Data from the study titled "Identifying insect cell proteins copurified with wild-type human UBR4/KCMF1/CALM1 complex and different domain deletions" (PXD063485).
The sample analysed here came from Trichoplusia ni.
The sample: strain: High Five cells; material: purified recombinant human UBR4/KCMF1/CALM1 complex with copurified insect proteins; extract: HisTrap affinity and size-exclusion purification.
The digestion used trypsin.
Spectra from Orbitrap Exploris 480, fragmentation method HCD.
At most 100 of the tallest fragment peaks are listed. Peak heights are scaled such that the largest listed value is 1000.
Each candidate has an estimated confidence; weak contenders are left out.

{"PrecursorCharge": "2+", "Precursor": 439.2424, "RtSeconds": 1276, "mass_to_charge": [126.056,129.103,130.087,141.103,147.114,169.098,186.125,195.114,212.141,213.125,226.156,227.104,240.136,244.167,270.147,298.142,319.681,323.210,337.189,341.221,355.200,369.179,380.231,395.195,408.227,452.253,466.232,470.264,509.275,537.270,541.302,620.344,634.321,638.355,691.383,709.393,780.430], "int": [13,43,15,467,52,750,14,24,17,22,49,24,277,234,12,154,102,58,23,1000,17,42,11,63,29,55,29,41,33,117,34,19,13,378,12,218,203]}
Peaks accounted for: y3 341.221, b2 169.098, a2 141.103, y6 638.355, b3 240.136, y2 244.167, y7 709.393, y8 780.430, internal-PAE 298.142, b6 537.270, y6^2 319.681, internal-PAEP 395.195, y3-18 323.210, y4-18 452.253, y1 147.114, y2-18 226.156, y1-18 129.103, internal-APAE 369.179, y4 470.264, y5 541.302, a6 509.275, b5 408.227, internal-PP 195.114, internal-EP 227.104, b4 337.189, y6-18 620.344, a3 212.141, y7^2 355.200, y1-17 130.087, b7 634.321, y7-18 691.383, a5 380.231
Best hit: PAAPAEPPK, 99%
Modifications: none | Formula: C40H64N10O12 | Explained intensity: 98% | Bonds covered: 8 of 8 | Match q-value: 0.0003 | Protein: Large ribosomal subunit protein eL33 (LOC113493012, A0A7E5VE68) | Protein positions: 29-37 | Cleavage: one end was not made by the enzyme | Residues the ladder does not order: none